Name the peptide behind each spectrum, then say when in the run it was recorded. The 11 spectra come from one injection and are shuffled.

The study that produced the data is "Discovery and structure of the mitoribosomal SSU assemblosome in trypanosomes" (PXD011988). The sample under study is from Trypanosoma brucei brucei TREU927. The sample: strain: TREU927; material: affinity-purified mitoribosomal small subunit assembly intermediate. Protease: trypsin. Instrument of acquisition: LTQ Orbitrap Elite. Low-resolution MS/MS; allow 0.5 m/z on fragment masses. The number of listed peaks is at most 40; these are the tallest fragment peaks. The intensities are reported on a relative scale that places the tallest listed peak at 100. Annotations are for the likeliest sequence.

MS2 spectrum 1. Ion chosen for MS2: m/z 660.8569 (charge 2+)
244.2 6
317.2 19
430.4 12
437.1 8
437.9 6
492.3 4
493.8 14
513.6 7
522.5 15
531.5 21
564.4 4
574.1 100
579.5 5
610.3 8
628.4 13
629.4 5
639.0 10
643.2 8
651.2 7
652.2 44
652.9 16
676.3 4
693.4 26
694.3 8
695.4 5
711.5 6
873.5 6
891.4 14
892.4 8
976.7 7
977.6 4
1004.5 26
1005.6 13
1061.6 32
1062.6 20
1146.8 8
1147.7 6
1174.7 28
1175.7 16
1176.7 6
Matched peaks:
y(4) 430.4
y(5) 531.5
y(6) 628.4
y(9) 976.7
b(4) 492.3
b(5) 579.5
b(6) 693.4
b(8) 891.4
b(9) 1004.5
b(10) 1061.6
b(11) 1174.7
y(6)-H2O 610.3
y(11)-H2O^2+ 574.1
b(6)-NH3 676.3
b(8)-H2O 873.5
y(3) or a(3) 317.2
a(11) or y(11)-H2O 1146.8
parent-H2O^2+ 652.2
y(6) isotope 629.4
b(6) isotope 694.3
b(8) isotope 892.4
y(9) isotope 977.6
b(9) isotope 1005.6
b(10) isotope 1062.6
b(11) isotope 1175.7
Candidate peptides:
#1 RMGFSNPTLGIK: 99%
Eluted at 25.6 min

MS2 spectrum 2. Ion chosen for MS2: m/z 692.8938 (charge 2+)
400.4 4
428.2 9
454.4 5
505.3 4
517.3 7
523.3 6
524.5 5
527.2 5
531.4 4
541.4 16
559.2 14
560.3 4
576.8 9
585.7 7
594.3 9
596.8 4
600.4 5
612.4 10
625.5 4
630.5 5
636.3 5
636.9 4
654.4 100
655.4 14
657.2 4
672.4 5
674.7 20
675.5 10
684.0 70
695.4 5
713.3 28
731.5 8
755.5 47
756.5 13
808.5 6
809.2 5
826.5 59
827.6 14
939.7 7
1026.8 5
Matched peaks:
y(6) 654.4
y(7) 755.5
y(8) 826.5
y(9) 939.7
y(10) 1026.8
b(6) 559.2
b(7) 630.5
b(8) 731.5
y(8)-H2O 808.5
b(5)-H2O 428.2
b(6)-H2O 541.4
b(7)-H2O 612.4
b(8)-H2O 713.3
a(6) 531.4
parent-H2O^2+ 684.0
b(6) isotope 560.3
y(6) isotope 655.4
y(7) isotope 756.5
y(8) isotope 827.6
Candidate peptides:
#1 ITGSSIATPPALTR: 99%
Eluted at 28.8 min

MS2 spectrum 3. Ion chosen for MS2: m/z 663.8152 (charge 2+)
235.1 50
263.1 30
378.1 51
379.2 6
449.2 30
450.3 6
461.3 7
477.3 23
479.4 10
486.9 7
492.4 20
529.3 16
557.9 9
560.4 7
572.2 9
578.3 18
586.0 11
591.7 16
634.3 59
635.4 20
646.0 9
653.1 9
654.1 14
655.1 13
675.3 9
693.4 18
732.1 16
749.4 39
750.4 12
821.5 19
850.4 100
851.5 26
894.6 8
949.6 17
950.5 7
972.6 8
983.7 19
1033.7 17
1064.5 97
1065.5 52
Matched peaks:
y(5) 634.3
y(6) 749.4
y(7) 850.4
y(8) 949.6
y(9) 1064.5
b(2) 263.1
b(3) 378.1
b(4) 477.3
b(5) 578.3
b(6) 693.4
b(5)-H2O 560.4
b(6)-H2O 675.3
a(2) 235.1
a(4) 449.2
b(3) isotope 379.2
y(5) isotope 635.4
y(6) isotope 750.4
y(7) isotope 851.5
y(8) isotope 950.5
y(9) isotope 1065.5
Candidate peptides:
#1 YVDVTDPFNEK: 99%
Eluted at 37.9 min

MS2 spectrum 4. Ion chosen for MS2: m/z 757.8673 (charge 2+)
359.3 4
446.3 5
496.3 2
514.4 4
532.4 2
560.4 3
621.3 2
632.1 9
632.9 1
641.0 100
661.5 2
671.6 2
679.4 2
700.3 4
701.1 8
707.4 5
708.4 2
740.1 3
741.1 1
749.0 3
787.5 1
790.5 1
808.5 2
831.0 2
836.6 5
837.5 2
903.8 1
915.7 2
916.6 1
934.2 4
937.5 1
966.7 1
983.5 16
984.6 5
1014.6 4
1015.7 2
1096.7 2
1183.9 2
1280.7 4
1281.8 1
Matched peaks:
y(3) 359.3
y(4) 446.3
y(5) 560.4
y(6) 707.4
y(7) 836.6
y(8) 983.5
y(11) 1280.7
y(11)^2+ 641.0
b(6) 679.4
b(7) 808.5
y(11)-H2O^2+ 632.1
b(5)-H2O 514.4
parent-H2O^2+ 749.0
y(6) isotope 708.4
y(7) isotope 837.5
y(8) isotope 984.6
y(11) isotope 1281.8
Candidate peptides:
#1 SFPSIFEFNSPSR: 99%
Eluted at 58.8 min

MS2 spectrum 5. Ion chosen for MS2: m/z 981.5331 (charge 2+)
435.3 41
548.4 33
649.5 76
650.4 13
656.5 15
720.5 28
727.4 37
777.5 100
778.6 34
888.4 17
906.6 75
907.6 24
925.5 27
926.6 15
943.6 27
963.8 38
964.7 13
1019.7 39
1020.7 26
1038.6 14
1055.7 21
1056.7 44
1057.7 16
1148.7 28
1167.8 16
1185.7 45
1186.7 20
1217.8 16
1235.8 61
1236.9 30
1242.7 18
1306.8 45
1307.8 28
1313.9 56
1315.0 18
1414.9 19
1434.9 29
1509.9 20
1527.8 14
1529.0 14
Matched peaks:
y(3) 435.3
y(4) 548.4
y(5) 649.5
y(6) 720.5
y(7) 777.5
y(8) 906.6
y(9) 1019.7
y(10) 1148.7
y(11) 1235.8
y(12) 1306.8
y(13) 1434.9
b(6) 656.5
b(7) 727.4
b(9) 943.6
b(10) 1056.7
b(11) 1185.7
b(12) 1242.7
b(13) 1313.9
b(14) 1414.9
b(15) 1527.8
y(11)-H2O 1217.8
b(9)-H2O 925.5
b(10)-H2O 1038.6
b(15)-H2O 1509.9
y(5) isotope 650.4
y(7) isotope 778.6
y(8) isotope 907.6
b(9)-H2O isotope 926.6
y(9) isotope 1020.7
b(10) isotope 1057.7
b(11) isotope 1186.7
y(11) isotope 1236.9
y(12) isotope 1307.8
b(13) isotope 1315.0
Candidate peptides:
#1 AITELQASELEGATLFLR: 99%
Eluted at 72.4 min

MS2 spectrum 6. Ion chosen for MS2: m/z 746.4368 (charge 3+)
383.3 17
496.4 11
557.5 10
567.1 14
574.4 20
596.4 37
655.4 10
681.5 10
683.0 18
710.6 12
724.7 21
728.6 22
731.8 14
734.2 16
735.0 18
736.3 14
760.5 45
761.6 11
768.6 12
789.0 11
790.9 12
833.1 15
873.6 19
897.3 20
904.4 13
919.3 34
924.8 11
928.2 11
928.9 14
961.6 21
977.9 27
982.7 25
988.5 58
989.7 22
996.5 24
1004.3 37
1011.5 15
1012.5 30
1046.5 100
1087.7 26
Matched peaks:
y(5) 574.4
y(6) 760.5
y(7) 873.6
y(8) 988.5
y(9) 1087.7
y(16)^2+ 928.2
y(17)^2+ 977.9
b(4) 383.3
b(5) 496.4
b(13)^2+ 683.0
b(16)^2+ 897.3
b(18)^2+ 996.5
b(19)^2+ 1046.5
y(16)-H2O^2+ 919.3
b(11)-H2O^2+ 567.1
y(6) isotope 761.6
y(8) isotope 989.7
Candidate peptides:
#1 LGIVIKPQSTLVDLWEQAVK: 99%
Eluted at 74.6 min

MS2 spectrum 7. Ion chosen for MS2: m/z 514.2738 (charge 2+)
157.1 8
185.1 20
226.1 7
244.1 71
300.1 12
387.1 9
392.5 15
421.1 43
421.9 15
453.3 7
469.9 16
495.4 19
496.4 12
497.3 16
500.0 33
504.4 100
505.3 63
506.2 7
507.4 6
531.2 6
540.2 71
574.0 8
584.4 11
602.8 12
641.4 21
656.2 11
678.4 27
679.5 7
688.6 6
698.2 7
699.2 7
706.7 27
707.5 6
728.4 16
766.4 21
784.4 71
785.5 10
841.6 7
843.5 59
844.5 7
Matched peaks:
y(2) 244.1
y(5) 497.3
y(6) 584.4
y(7) 641.4
y(8) 728.4
y(9) 843.5
b(2) 185.1
b(3) 300.1
b(4) 387.1
b(6) 531.2
b(9) 784.4
y(2)-H2O 226.1
b(9)-H2O 766.4
a(2) 157.1
b(9) isotope 785.5
y(9) isotope 844.5
Candidate peptides:
#1 LADSGSPGVPK: 99%
Eluted at 8.6 min

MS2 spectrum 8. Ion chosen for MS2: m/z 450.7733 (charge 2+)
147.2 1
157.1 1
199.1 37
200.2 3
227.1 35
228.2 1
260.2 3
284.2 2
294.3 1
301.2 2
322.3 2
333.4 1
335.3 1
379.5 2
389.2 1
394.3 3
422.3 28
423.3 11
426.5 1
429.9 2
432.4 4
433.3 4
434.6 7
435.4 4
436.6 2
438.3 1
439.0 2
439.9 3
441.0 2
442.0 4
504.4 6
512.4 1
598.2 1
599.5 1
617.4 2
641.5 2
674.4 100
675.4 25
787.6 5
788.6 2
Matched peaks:
y(2) 260.2
y(3) 389.2
y(4) 504.4
y(6) 674.4
y(7) 787.6
y(7)^2+ 394.3
b(2) 227.1
a(2) 199.1
parent-H2O^2+ 442.0
y(6) isotope 675.4
y(7) isotope 788.6
Candidate peptides:
#1 ILGLDEIK: 99%
Eluted at 39.5 min

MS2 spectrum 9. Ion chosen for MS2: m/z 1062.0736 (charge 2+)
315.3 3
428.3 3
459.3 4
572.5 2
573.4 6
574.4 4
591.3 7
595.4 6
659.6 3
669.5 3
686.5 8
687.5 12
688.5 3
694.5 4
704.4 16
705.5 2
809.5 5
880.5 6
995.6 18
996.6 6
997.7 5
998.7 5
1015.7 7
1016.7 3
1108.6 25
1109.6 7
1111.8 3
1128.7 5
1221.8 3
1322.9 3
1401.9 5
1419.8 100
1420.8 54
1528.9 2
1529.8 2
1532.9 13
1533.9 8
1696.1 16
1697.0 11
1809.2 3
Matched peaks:
y(5) 595.4
y(6) 694.5
y(7) 809.5
y(8) 880.5
y(9) 995.6
y(10) 1108.6
y(11) 1221.8
y(12) 1322.9
y(13) 1419.8
y(14) 1532.9
y(15) 1696.1
b(3) 315.3
b(4) 428.3
b(5) 591.3
b(6) 704.4
b(9) 1015.7
b(10) 1128.7
b(14) 1528.9
b(5)-H2O 573.4
b(6)-H2O 686.5
b(6)-NH3 687.5
b(9)-NH3 998.7
b(10)-NH3 1111.8
b(6)-NH3 isotope 688.5
b(6) isotope 705.5
y(9) isotope 996.6
b(9) isotope 1016.7
y(10) isotope 1109.6
y(13) isotope 1420.8
b(14) isotope 1529.8
y(14) isotope 1533.9
y(15) isotope 1697.0
Candidate peptides:
#1 NSLIYLPTLLDADVGTYVR: 99%
Eluted at 81.5 min

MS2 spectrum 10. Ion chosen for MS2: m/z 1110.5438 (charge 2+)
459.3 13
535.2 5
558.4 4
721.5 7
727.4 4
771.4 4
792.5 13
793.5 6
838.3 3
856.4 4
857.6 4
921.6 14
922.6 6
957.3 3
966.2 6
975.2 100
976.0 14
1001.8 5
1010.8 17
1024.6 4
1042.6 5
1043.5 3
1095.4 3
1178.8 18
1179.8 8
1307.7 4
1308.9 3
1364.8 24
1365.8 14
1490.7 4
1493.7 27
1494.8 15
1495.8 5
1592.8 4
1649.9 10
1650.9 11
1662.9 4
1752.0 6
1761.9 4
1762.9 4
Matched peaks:
y(4) 459.3
y(5) 558.4
y(6) 721.5
y(7) 792.5
y(8) 921.6
y(10) 1178.8
y(11) 1307.7
y(12) 1364.8
y(13) 1493.7
y(14) 1592.8
y(15) 1649.9
y(18)^2+ 975.2
y(19)^2+ 1010.8
b(8) 727.4
b(9) 856.4
b(11) 1042.6
b(16) 1662.9
b(17) 1761.9
y(18)-H2O^2+ 966.2
b(9)-H2O 838.3
b(11)-H2O 1024.6
y(7) isotope 793.5
y(8) isotope 922.6
b(11) isotope 1043.5
y(10) isotope 1179.8
y(11) isotope 1308.9
y(12) isotope 1365.8
y(13) isotope 1494.8
y(15) isotope 1650.9
b(17) isotope 1762.9
Candidate peptides:
#1 EAAPTTGVEGEAWEAYVALQK: 99%
Eluted at 64.8 min

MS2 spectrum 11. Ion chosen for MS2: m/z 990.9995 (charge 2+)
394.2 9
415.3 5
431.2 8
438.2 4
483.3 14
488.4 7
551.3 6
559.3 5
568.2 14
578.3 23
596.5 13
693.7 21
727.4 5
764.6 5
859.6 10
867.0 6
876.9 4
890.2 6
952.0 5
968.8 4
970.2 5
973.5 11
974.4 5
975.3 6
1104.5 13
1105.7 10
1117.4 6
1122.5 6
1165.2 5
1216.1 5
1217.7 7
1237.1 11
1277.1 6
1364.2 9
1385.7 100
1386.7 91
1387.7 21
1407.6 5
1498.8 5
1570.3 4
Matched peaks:
y(4) 488.4
y(5) 559.3
y(10) 1104.5
y(11) 1217.7
y(13) 1385.7
y(14) 1498.8
y(16)^2+ 867.0
b(4) 483.3
b(5) 596.5
b(7) 764.6
b(3)-H2O 394.2
b(5)-H2O 578.3
b(8)-H2O 859.6
a(5) 568.2
y(13)^2+ or b(6) 693.7
y(10) isotope 1105.7
y(13) isotope 1386.7
Candidate peptides:
#1 FTYALPALDSDDIAALER: 99%
Eluted at 69.8 min